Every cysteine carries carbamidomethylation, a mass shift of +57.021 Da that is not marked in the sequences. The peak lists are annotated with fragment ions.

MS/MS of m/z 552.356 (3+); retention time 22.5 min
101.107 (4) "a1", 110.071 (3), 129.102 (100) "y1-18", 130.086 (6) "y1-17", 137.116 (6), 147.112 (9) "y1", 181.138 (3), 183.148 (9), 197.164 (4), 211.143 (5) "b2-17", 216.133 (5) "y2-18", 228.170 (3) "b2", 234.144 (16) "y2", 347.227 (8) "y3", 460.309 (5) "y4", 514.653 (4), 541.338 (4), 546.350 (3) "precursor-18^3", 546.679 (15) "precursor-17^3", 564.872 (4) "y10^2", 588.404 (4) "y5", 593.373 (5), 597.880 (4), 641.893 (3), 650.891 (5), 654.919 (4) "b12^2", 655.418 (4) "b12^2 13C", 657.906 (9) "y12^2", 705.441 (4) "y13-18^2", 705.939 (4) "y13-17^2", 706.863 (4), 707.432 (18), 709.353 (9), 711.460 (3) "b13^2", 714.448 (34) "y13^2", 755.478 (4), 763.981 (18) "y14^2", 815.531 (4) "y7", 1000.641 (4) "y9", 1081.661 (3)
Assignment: KVLGEKGKNIKIISK - very high, 99%
Modifications: none
Chemical formula: C75H139N21O20
Theoretical neutral mass: 1654.0505 Da
Explained intensity: 75%
Backbone bonds with an ion: 11 of 14
Species: Homo sapiens
Observed mass: 1654.046 Da
Residues the ladder does not order: G4-E5, G7-K8, N9-I10

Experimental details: The sample is from Homo sapiens. Recorded for this sample: material: cell lysate; method: SILAC, Q Exactive; silac pair: MCF-10A vs MCF-7. The protease used was trypsin. Tandem mass spectra were obtained by HCD.